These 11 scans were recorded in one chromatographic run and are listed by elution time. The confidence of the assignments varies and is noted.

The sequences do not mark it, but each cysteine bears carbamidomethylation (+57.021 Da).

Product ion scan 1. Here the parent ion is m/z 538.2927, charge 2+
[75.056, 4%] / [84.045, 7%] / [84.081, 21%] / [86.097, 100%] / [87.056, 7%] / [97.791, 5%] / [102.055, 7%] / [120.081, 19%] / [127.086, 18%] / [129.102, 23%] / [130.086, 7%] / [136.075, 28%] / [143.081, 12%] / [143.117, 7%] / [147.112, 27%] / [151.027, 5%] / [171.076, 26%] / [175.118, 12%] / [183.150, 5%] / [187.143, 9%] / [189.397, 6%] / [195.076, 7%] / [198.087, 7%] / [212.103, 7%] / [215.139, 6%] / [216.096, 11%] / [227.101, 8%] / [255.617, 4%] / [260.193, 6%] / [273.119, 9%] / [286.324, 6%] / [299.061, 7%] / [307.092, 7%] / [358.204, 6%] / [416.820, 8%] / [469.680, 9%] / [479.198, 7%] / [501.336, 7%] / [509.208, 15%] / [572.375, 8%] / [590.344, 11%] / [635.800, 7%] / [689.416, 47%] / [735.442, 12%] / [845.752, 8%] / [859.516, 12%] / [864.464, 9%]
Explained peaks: 147.11 is y1 +K, 260.19 is y2 +L, 501.34 is y4 +LQ, 572.38 is y5 +A, 735.44 is y6 +Y, 212.10 is b2 +NP, 129.10 is y1-H2O, 130.09 is y1-NH3, 195.08 is b2-NH3, 87.06 is a1, 84.05 is immonium E-H2O, 84.08 is immonium K-NH3, 86.10 is immonium L/I, 102.06 is immonium E, 136.08 is immonium Y
Putative peptide: NPEYALQLK, strong, 95%
Molecular formula: C49H78N12O15
Matched intensity: 45%
Order taken from the database: N1-P2, L6-Q7

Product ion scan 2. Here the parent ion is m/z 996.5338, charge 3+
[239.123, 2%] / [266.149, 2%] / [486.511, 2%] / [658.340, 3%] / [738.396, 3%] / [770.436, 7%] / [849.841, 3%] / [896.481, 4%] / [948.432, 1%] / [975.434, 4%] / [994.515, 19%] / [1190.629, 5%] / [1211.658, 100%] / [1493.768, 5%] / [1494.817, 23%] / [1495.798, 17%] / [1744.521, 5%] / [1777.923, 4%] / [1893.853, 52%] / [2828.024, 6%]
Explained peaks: 770.44 is y8, 1211.66 is y13, 1494.82 is y16 +PSV, 658.34 is b6, 994.52 is b10, 1190.63 is b12 +PV, 1493.77 is b15 +TTT, 738.40 is b15-H2O++, 266.15 is int PAP
Putative peptide: KPTETTPAPAPVTTTPSVPATATPVAASTPK, weak, 60%

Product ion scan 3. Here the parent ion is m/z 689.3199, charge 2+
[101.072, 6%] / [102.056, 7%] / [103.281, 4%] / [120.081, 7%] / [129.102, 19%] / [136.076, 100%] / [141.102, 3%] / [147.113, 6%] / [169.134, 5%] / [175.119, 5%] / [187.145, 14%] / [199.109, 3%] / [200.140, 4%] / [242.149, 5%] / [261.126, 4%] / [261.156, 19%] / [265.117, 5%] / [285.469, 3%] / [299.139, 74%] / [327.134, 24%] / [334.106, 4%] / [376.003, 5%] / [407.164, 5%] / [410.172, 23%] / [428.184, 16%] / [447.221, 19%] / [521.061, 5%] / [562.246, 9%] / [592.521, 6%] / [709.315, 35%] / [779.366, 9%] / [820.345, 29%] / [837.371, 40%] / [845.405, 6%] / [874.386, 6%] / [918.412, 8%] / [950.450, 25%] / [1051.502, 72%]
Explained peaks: 147.11 is y1 +K, 447.22 is y4 +NDA, 562.25 is y5 +D, 709.32 is y6 +F, 837.37 is y7 +Q, 950.45 is y8 +I, 1051.50 is y9 +T, 327.13 is b2 +YY, 428.18 is b3 +T, 129.10 is y1-H2O, 200.14 is y2-H2O, 820.35 is y7-NH3, 410.17 is b3-H2O, 299.14 is a2, 242.15 is int IQ, 265.12 is int YT, 101.07 is immonium Q, 120.08 is immonium F, 136.08 is immonium Y
Putative peptide: YYTIQFDNDAK, moderate, 70%; YYTIQFDGENK, very weak, 20%

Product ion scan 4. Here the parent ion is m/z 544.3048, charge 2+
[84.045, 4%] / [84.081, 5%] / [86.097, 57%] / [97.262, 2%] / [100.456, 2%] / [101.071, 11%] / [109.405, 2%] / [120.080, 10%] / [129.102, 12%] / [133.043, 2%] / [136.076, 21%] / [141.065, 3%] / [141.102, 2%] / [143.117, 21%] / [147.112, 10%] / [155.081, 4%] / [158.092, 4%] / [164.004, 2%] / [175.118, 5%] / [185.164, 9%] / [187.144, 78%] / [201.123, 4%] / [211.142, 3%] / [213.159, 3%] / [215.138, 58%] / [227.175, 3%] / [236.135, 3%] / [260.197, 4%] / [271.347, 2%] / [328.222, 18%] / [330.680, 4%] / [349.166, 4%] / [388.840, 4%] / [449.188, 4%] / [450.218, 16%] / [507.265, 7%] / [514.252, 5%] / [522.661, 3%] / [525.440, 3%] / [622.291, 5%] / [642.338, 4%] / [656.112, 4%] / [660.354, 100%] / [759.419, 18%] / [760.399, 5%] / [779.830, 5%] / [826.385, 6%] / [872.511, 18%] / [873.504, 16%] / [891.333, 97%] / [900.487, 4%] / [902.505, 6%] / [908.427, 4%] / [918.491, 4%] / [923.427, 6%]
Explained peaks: 147.11 is y1 +K, 260.20 is y2 +L, 660.35 is y6, 330.68 is y6++, 759.42 is y7 +V, 215.14 is b2 +LT, 642.34 is b6, 129.10 is y1-H2O, 187.14 is a2, 84.08 is immonium K-NH3, 86.10 is immonium L/I
Putative peptide: LTNVDVDALK, weak, 55%

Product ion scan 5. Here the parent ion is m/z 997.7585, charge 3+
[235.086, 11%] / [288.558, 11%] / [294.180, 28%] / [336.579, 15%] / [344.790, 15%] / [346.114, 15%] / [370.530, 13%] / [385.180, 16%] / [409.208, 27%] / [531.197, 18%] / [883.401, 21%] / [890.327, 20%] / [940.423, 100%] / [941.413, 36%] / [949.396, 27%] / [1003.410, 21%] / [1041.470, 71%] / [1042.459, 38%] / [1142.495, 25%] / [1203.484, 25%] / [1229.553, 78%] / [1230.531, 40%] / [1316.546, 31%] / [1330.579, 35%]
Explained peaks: 294.18 is y2 +FK, 409.21 is y3 +D, 883.40 is y7, 940.42 is y8 +G, 1041.47 is y9 +T, 1142.50 is y10 +T, 1229.55 is y11 +S, 1330.58 is y12 +T, 531.20 is b6, 890.33 is b9 +CQA, 1203.48 is b12 +QNA, 1316.55 is b13 +L, 1042.46 is y19-H2O++, 346.11 is int CGQ, 385.18 is int AQNA
Putative peptide: GATDADCQAQNALCGQTSTTGTNCVDFK, strong, 90%
Molecular formula: C117H187N37O49S3
Matched intensity: 74%
Order taken from the database: G1-D6, C7-A9, Q10-A12, C14-Q16, T22-V25, F27-K28

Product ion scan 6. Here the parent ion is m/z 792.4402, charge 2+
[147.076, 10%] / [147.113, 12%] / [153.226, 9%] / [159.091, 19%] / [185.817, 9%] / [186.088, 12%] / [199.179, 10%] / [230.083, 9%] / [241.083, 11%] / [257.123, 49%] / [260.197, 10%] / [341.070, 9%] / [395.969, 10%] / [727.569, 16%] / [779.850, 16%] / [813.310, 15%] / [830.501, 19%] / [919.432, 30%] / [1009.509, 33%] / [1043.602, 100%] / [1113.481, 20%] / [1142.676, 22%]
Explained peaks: 147.11 is y1 +K, 260.20 is y2 +I, 830.50 is y7, 1043.60 is y9 +NV, 1142.68 is y10 +V, 186.09 is b2 +GQ, 257.12 is int GQA
Putative peptide: GQGQAVNVNTLEIIK, strong, 90%
Molecular formula: C68H118N20O23
Matched intensity: 50%
Order taken from the database: G1-Q2, G3-A5, N7-V8, N9-I13

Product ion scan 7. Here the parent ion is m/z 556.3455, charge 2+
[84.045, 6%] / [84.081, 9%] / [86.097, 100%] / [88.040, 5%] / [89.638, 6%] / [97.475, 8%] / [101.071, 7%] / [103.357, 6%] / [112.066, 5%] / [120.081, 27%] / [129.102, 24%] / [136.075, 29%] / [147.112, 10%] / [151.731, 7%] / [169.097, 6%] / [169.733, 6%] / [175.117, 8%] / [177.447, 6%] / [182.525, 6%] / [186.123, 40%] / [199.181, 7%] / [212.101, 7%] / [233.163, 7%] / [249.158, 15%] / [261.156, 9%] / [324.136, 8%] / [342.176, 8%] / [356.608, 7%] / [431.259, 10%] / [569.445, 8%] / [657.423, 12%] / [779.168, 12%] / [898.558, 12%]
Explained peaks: 147.11 is y1 +K, 261.16 is y2 +N, 431.26 is y4 +IG, 657.42 is y6 +LI, 898.56 is y8 +QL, 342.18 is b3 +NVQ, 129.10 is y1-H2O, 186.12 is a2, 84.05 is immonium Q-NH3, 84.08 is immonium K-NH3, 86.10 is immonium L/I, 101.07 is immonium Q
Putative peptide: NVQLLIIGNK, strong, 90%
Molecular formula: C50H90N14O14
Matched intensity: 56%
Order taken from the database: N1-V2, I7-G8

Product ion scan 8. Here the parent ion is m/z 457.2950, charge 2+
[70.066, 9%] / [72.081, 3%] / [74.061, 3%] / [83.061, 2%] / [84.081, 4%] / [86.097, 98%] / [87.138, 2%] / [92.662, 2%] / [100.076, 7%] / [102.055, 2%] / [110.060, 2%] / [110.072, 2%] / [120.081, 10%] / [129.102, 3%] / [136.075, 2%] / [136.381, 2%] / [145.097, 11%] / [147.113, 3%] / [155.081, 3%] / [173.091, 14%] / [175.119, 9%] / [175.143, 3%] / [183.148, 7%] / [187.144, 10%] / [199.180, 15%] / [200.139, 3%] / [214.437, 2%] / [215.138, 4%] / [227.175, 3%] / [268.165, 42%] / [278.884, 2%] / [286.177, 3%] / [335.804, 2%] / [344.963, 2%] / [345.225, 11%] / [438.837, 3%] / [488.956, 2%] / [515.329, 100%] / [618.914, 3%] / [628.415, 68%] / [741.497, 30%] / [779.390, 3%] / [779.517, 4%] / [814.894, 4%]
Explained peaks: -
Putative peptide: no confident match

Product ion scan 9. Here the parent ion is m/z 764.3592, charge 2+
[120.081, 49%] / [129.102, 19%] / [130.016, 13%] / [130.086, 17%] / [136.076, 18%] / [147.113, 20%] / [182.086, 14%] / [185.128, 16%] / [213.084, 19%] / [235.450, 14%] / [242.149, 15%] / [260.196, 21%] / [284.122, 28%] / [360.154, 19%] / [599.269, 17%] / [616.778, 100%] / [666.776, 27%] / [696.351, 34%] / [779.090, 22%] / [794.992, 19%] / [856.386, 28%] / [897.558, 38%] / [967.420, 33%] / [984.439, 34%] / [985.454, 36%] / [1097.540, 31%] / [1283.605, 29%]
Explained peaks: 147.11 is y1 +K, 260.20 is y2 +I, 696.35 is y6, 856.39 is y7 +C, 984.44 is y8 +Q, 1097.54 is y9 +I, 1283.61 is y11 +DA, 360.15 is b3 +FPD, 129.10 is y1-H2O, 130.09 is y1-NH3, 967.42 is y8-NH3, 185.13 is int AI, 213.08 is int PD, 242.15 is int IQ, 284.12 is int PDA, 120.08 is immonium F, 136.08 is immonium Y
Putative peptide: FPDAIQCYSDAIK, very strong, 99%
Molecular formula: C68H102N16O22S
Matched intensity: 59%
Order taken from the database: F1-P2, Y8-A11

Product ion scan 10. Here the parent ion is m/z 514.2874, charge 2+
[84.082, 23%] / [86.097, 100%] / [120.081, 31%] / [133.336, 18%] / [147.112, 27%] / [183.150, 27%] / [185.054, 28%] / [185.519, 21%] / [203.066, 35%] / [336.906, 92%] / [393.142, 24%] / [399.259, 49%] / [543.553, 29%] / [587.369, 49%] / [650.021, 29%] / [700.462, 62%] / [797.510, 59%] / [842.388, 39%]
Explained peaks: 147.11 is y1 +K, 587.37 is y5, 700.46 is y6 +L, 797.51 is y7 +P, 399.26 is y7++, 203.07 is a2, 84.08 is immonium K-NH3, 86.10 is immonium L/I
Putative peptide: DDPLVELVK, strong, 85%
Molecular formula: C46H78N10O16
Matched intensity: 54%
Order taken from the database: V5-V8

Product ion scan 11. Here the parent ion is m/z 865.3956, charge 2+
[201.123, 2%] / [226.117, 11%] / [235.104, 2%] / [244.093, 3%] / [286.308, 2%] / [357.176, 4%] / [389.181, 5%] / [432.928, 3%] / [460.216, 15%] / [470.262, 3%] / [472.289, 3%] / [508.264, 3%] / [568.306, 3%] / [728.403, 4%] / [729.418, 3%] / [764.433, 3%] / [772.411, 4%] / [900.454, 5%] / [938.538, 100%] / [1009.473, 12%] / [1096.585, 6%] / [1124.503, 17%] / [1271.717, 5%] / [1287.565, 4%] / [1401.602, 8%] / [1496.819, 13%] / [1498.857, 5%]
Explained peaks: 508.26 is y3 +WFR, 1009.47 is y8, 1124.50 is y9 +D, 1287.57 is y10 +Y, 1401.60 is y11 +N, 201.12 is b2 +SL
Putative peptide: SLQNYDGSDLEWFR, strong, 90%
Molecular formula: C77H108N20O26
Matched intensity: 19%
Order taken from the database: S1-L2, G7-E11, W12-R14
Probable second peptide in the scan: FGQPTLQQPVPQYAVPLQQSPIR (3+), giving 472.29 is y4, 728.40 is y6, 900.45 is b8, 938.54 is y8, 1496.82 is y13

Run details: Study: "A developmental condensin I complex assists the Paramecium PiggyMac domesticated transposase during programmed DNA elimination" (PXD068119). The sample comes from Paramecium tetraurelia. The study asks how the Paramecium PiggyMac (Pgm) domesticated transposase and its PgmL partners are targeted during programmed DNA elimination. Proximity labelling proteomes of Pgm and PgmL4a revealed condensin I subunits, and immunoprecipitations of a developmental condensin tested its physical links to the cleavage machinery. Protein digestion was performed with trypsin. Note that the instrument was timsTOF Pro 2.